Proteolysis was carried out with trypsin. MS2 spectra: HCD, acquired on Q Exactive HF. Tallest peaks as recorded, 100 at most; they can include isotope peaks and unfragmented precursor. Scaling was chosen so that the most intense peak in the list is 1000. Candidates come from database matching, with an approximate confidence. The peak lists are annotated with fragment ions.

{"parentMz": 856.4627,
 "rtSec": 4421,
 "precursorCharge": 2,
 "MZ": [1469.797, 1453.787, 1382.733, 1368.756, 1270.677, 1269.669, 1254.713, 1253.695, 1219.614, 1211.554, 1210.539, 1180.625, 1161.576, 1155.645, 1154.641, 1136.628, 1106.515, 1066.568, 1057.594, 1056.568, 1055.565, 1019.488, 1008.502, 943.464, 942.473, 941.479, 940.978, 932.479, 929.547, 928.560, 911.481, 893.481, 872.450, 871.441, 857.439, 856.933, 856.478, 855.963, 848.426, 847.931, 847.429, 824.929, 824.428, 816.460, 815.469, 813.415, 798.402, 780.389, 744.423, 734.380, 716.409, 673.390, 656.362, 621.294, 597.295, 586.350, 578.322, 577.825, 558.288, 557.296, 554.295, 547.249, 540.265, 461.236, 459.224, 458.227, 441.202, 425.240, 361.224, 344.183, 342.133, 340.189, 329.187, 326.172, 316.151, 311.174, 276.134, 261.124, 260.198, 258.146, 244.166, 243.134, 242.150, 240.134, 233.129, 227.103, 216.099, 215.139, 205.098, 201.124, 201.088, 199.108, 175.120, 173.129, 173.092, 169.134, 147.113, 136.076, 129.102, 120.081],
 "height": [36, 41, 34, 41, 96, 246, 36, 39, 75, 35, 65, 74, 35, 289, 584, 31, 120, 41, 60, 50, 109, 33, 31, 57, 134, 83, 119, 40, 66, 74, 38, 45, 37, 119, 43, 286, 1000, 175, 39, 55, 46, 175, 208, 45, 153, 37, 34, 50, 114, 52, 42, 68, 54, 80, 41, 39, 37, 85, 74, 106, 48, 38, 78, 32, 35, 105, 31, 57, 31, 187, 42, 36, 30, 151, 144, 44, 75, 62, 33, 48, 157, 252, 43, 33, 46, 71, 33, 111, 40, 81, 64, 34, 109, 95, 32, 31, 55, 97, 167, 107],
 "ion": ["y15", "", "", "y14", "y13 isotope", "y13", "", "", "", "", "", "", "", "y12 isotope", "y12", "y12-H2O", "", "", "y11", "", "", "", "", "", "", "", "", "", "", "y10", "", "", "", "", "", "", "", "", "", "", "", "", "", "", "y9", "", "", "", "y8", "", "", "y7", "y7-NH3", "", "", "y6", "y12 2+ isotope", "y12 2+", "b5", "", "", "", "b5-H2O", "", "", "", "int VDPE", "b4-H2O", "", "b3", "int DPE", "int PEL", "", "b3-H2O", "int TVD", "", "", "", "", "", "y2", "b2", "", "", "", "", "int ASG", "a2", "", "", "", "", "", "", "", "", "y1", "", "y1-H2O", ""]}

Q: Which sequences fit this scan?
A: LETVDPELAASGATLPK (very high)

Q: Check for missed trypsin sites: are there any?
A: Zero.

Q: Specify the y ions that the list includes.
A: y1, y2, y6, y7, y8, y9, y10, y11, y12, y13, y14 and y15.

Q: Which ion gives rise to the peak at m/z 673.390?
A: The annotation at m/z 673.390 is y7, which stands for the last 7 residues (SGATLPK), charge 1+.